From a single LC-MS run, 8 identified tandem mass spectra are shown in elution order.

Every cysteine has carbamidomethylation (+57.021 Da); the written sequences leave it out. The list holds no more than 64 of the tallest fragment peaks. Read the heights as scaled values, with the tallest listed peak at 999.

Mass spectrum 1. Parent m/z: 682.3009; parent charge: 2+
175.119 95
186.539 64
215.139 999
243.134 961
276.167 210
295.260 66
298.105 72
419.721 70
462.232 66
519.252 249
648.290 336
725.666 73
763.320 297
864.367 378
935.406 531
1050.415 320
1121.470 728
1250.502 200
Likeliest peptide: IEADATDEGGETR (0.99)
Mods: none
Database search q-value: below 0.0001
Protein: Alpha-2-macroglobulin (MXAN_2974, Q1D840)
Precursor neutral mass: 1362.587 Da
Explained peaks:
175.119 95 y1
186.539 64 unknown
215.139 999 a2
243.134 961 b2
276.167 210 y2
295.260 66 unknown
298.105 72 unknown
419.721 70 unknown
462.232 66 y4
519.252 249 y5
648.290 336 y6
725.666 73 unknown
763.320 297 y7
864.367 378 y8
935.406 531 y9
1050.415 320 unknown
1121.470 728 y11
1250.502 200 y12

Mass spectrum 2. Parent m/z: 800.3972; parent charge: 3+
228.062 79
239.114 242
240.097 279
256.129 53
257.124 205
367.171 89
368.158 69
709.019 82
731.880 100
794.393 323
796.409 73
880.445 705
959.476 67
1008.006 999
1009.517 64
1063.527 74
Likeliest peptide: QQQPGTPAEGAPQQEQAQRPPR (0.90)
Mods: none
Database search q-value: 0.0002
Protein: OB-fold nucleic acid binding domain protein (MXAN_2808, Q1D8J8)
Precursor neutral mass: 2398.170 Da
Explained peaks:
228.062 79 unknown
239.114 242 b2-H2O
240.097 279 b2-NH3
256.129 53 int(PGT)
257.124 205 b2
367.171 89 b3-H2O
368.158 69 b3-NH3
709.019 82 unknown
731.880 100 y13 2+
794.393 323 precursor-H2O 3+
796.409 73 unknown
880.445 705 y16 2+
959.476 67 y18 2+
1008.006 999 y19 2+
1009.517 64 unknown
1063.527 74 y20-NH3 2+

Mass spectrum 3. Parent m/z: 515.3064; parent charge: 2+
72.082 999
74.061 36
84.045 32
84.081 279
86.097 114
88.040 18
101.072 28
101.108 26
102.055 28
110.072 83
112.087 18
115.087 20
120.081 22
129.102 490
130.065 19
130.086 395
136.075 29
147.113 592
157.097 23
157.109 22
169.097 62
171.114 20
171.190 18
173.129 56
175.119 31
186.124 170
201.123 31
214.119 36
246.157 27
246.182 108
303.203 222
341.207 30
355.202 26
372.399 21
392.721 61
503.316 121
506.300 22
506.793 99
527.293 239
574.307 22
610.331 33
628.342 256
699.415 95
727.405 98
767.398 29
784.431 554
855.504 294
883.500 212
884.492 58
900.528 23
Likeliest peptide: RVVGDTVGVK (0.99)
Mods: none
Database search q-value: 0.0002
Protein: Deoxyribose-phosphate aldolase (deoC, Q1D0G6)
Precursor neutral mass: 1028.598 Da
Explained peaks:
72.082 999 imm(V)
74.061 36 imm(T)
84.045 32 unknown
84.081 279 imm(K-NH3)
86.097 114 unknown
88.040 18 imm(D)
101.072 28 unknown
101.108 26 imm(K)
102.055 28 unknown
110.072 83 unknown
112.087 18 imm(R-NH3)
115.087 20 unknown
120.081 22 unknown
129.102 490 y1-H2O
130.065 19 unknown
130.086 395 y1-NH3
136.075 29 unknown
147.113 592 y1
157.097 23 int(VG)
157.109 22 unknown
169.097 62 unknown
171.114 20 unknown
171.190 18 unknown
173.129 56 int(TV-CO)
175.119 31 unknown
186.124 170 unknown
201.123 31 int(TV)
214.119 36 unknown
246.157 27 unknown
246.182 108 y2
303.203 222 y3
341.207 30 unknown
355.202 26 b7-H2O 2+
372.399 21 unknown
392.721 61 b8 2+
503.316 121 y5
506.300 22 precursor-H2O 2+
506.793 99 precursor-NH3 2+
527.293 239 b5
574.307 22 unknown
610.331 33 b6-H2O
628.342 256 b6
699.415 95 a7
727.405 98 b7
767.398 29 b8-NH3
784.431 554 b8
855.504 294 a9
883.500 212 b9
884.492 58 unknown
900.528 23 unknown

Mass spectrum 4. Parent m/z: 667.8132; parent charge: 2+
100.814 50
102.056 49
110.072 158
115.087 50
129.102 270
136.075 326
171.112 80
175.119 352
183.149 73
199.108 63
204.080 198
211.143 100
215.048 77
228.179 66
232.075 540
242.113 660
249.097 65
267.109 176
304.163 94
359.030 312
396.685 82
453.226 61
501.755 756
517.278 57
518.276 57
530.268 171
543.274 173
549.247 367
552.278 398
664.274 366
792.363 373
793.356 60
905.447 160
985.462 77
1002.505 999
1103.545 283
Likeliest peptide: ACTPLKDMNER (0.99)
Mods: only the fixed ones
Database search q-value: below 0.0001
Protein: Efflux transporter, HAE1 family, outer membrane efflux protein (MXAN_5030, Q1D2D8)
Precursor neutral mass: 1333.612 Da
Explained peaks:
100.814 50 unknown
102.056 49 imm(E)
110.072 158 unknown
115.087 50 unknown
129.102 270 unknown
136.075 326 unknown
171.112 80 int(TP-CO)
175.119 352 y1
183.149 73 int(PL-CO)
199.108 63 int(TP)
204.080 198 a2
211.143 100 int(PL)
215.048 77 unknown
228.179 66 unknown
232.075 540 b2
242.113 660 unknown
249.097 65 unknown
267.109 176 unknown
304.163 94 y2
359.030 312 unknown
396.685 82 y6 2+
453.226 61 y7 2+
501.755 756 y8 2+
517.278 57 unknown
518.276 57 unknown
530.268 171 unknown
543.274 173 y9-H2O 2+
549.247 367 y4
552.278 398 y9 2+
664.274 366 y5
792.363 373 y6
793.356 60 unknown
905.447 160 y7
985.462 77 y8-NH3
1002.505 999 y8
1103.545 283 y9

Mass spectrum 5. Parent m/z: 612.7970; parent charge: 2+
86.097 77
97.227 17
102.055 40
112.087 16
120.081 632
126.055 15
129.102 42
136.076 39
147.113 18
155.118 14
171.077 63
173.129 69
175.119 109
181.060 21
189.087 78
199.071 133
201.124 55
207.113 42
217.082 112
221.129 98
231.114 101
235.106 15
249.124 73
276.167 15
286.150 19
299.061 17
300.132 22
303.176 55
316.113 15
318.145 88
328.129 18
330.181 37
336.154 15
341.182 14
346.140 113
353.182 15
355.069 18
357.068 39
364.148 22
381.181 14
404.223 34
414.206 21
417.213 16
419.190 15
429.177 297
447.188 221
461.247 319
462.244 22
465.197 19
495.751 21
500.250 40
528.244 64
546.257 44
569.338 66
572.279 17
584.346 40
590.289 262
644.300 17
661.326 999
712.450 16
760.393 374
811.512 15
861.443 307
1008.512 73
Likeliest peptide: ESFTVAEGTGAR (0.99)
Mods: none
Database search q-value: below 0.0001
Protein: 6-phosphofructokinase (pfkB, Q1D9T1)
Precursor neutral mass: 1223.579 Da
Explained peaks:
86.097 77 unknown
97.227 17 unknown
102.055 40 a1
112.087 16 imm(R-NH3)
120.081 632 imm(F)
126.055 15 unknown
129.102 42 unknown
136.076 39 unknown
147.113 18 unknown
155.118 14 unknown
171.077 63 unknown
173.129 69 int(TV-CO)
175.119 109 y1
181.060 21 unknown
189.087 78 a2
199.071 133 b2-H2O
201.124 55 int(TV)
207.113 42 int(SF-CO)
217.082 112 b2
221.129 98 int(FT-CO)
231.114 101 int(FT-H2O)
235.106 15 int(SF)
249.124 73 int(FT)
276.167 15 unknown
286.150 19 y3-NH3
299.061 17 unknown
300.132 22 unknown
303.176 55 y3
316.113 15 unknown
318.145 88 unknown
328.129 18 unknown
330.181 37 unknown
336.154 15 a3
341.182 14 unknown
346.140 113 b3-H2O
353.182 15 unknown
355.069 18 unknown
357.068 39 unknown
364.148 22 b3
381.181 14 unknown
404.223 34 y4
414.206 21 unknown
417.213 16 unknown
419.190 15 unknown
429.177 297 unknown
447.188 221 b4-H2O
461.247 319 y5
462.244 22 unknown
465.197 19 b4
495.751 21 y10-H2O 2+
500.250 40 unknown
528.244 64 unknown
546.257 44 b5-H2O
569.338 66 unknown
572.279 17 y6-H2O
584.346 40 unknown
590.289 262 y6
644.300 17 y7-NH3
661.326 999 y7
712.450 16 unknown
760.393 374 y8
811.512 15 unknown
861.443 307 y9
1008.512 73 y10

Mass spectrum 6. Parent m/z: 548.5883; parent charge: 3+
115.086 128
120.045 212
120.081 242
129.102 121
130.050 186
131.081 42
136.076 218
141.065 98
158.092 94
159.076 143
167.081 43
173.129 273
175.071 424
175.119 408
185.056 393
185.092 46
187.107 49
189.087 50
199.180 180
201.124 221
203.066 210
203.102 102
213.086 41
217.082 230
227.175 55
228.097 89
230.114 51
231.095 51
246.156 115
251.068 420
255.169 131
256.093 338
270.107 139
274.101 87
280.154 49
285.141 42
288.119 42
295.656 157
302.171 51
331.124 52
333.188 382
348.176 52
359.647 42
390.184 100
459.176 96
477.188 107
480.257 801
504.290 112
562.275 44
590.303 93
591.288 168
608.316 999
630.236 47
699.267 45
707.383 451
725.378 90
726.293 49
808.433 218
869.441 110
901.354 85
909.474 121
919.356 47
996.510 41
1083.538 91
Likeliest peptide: DSAGTESSTTVQFSAR (0.99)
Mods: none
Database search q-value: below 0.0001
Protein: Peptidase, M36 (Fungalysin) family (MXAN_3564, Q1D6G9)
Precursor neutral mass: 1642.743 Da
Explained peaks:
115.086 128 unknown
120.045 212 unknown
120.081 242 imm(F)
129.102 121 unknown
130.050 186 unknown
131.081 42 int(SA-CO)
136.076 218 unknown
141.065 98 int(SA-H2O)
158.092 94 y1-NH3
159.076 143 int(SA)
167.081 43 unknown
173.129 273 int(TV-CO)
175.071 424 a2
175.119 408 y1
185.056 393 b2-H2O
185.092 46 int(TT-H2O)
187.107 49 unknown
189.087 50 int(ST)
199.180 180 unknown
201.124 221 int(TV)
203.066 210 b2
203.102 102 int(TT)
213.086 41 int(TE-H2O)
217.082 230 int(ES)
227.175 55 unknown
228.097 89 unknown
230.114 51 int(AGT)
231.095 51 int(TE)
246.156 115 y2
251.068 420 unknown
255.169 131 unknown
256.093 338 b3-H2O
270.107 139 int(GTE-H2O)
274.101 87 b3
280.154 49 unknown
285.141 42 unknown
288.119 42 int(GTE)
295.656 157 y5-H2O 2+
302.171 51 int(TTV)
331.124 52 b4
333.188 382 y3
348.176 52 unknown
359.647 42 unknown
390.184 100 unknown
459.176 96 unknown
477.188 107 unknown
480.257 801 y4
504.290 112 unknown
562.275 44 unknown
590.303 93 y5-H2O
591.288 168 y5-NH3
608.316 999 y5
630.236 47 b7-H2O
699.267 45 unknown
707.383 451 y6
725.378 90 unknown
726.293 49 unknown
808.433 218 y7
869.441 110 unknown
901.354 85 unknown
909.474 121 y8
919.356 47 b10-H2O
996.510 41 y9
1083.538 91 y10

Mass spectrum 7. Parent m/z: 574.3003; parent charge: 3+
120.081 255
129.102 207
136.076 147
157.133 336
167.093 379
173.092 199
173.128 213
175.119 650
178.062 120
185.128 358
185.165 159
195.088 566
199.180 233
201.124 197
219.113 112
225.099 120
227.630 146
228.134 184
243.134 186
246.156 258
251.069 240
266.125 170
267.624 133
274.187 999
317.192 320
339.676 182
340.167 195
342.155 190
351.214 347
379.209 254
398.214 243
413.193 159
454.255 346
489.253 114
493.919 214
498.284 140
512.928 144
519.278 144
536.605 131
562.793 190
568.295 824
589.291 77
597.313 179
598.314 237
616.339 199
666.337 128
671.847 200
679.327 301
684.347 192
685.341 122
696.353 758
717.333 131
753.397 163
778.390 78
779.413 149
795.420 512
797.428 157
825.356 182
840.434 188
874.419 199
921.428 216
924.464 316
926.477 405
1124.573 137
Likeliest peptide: LAGHFASLEVQNHAAR (0.99)
Mods: none
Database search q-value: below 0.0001
Protein: Cytochrome c oxidase, subunit III (coxC, Q1CZF0)
Precursor neutral mass: 1719.879 Da
Explained peaks:
120.081 255 imm(F)
129.102 207 unknown
136.076 147 unknown
157.133 336 a2
167.093 379 int(GH-CO)
173.092 199 unknown
173.128 213 int(SL-CO)
175.119 650 y1
178.062 120 unknown
185.128 358 b2
185.165 159 unknown
195.088 566 int(GH)
199.180 233 unknown
201.124 197 int(SL)
219.113 112 int(FA)
225.099 120 unknown
227.630 146 y4 2+
228.134 184 int(VQ)
243.134 186 int(LE)
246.156 258 y2
251.069 240 unknown
266.125 170 int(AGH)
267.624 133 unknown
274.187 999 unknown
317.192 320 y3
339.676 182 unknown
340.167 195 y6-NH3 2+
342.155 190 int(GHF)
351.214 347 a4
379.209 254 b4
398.214 243 y7 2+
413.193 159 int(AGHF)
454.255 346 y4
489.253 114 unknown
493.919 214 y13 3+
498.284 140 unknown
512.928 144 y14 3+
519.278 144 y9 2+
536.605 131 y15 3+
562.793 190 y10 2+
568.295 824 y5
589.291 77 unknown
597.313 179 b6
598.314 237 y11 2+
616.339 199 unknown
666.337 128 b7-H2O
671.847 200 y12 2+
679.327 301 y6-NH3
684.347 192 b7
685.341 122 unknown
696.353 758 y6
717.333 131 unknown
753.397 163 unknown
778.390 78 y7-NH3
779.413 149 b8-H2O
795.420 512 y7
797.428 157 b8
825.356 182 unknown
840.434 188 unknown
874.419 199 unknown
921.428 216 unknown
924.464 316 y8
926.477 405 b9
1124.573 137 y10

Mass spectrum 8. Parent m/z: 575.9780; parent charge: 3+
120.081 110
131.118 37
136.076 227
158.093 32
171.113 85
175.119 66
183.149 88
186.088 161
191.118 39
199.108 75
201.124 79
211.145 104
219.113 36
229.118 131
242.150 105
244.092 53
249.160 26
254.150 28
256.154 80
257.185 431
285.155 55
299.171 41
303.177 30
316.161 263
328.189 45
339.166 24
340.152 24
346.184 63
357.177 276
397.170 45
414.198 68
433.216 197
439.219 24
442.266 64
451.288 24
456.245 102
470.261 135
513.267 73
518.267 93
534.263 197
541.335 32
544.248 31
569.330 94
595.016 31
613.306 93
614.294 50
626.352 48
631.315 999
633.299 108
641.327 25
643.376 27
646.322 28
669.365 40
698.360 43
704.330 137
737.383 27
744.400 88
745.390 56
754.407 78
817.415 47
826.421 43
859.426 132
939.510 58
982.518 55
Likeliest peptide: IQDIVGQIDIPTSGGGR (0.99)
Mods: none
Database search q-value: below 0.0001
Protein: General secretion pathway protein D (gspD, Q1D9E0)
Precursor neutral mass: 1724.912 Da
Explained peaks:
120.081 110 unknown
131.118 37 unknown
136.076 227 unknown
158.093 32 y1-NH3
171.113 85 int(PT-CO)
175.119 66 y1
183.149 88 int(IP-CO)
186.088 161 int(GQ)
191.118 39 unknown
199.108 75 int(PT)
201.124 79 int(DI-CO)
211.145 104 int(IP)
219.113 36 unknown
229.118 131 int(DI)
242.150 105 b2
244.092 53 int(QD)
249.160 26 unknown
254.150 28 unknown
256.154 80 unknown
257.185 431 unknown
285.155 55 int(VGQ)
299.171 41 int(GQI)
303.177 30 unknown
316.161 263 y7 2+
328.189 45 int(DIV)
339.166 24 b3-H2O
340.152 24 b3-NH3
346.184 63 y4
357.177 276 b3
397.170 45 unknown
414.198 68 int(GQID)
433.216 197 y5
439.219 24 unknown
442.266 64 a4
451.288 24 unknown
456.245 102 int(QDIV)
470.261 135 b4
513.267 73 unknown
518.267 93 unknown
534.263 197 y6
541.335 32 a5
544.248 31 unknown
569.330 94 b5
595.016 31 unknown
613.306 93 y7-H2O
614.294 50 y7-NH3
626.352 48 b6
631.315 999 y7
633.299 108 unknown
641.327 25 unknown
643.376 27 unknown
646.322 28 unknown
669.365 40 unknown
698.360 43 unknown
704.330 137 unknown
737.383 27 b7-NH3
744.400 88 y8
745.390 56 unknown
754.407 78 b7
817.415 47 unknown
826.421 43 unknown
859.426 132 y9
939.510 58 unknown
982.518 55 b9

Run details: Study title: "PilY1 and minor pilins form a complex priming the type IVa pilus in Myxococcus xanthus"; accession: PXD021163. This one is from Myxococcus xanthus DK 1622. Sample conditions: strain: DK1622 derivative. For digestion, trypsin was used. For these measurements the instrument was Q Exactive.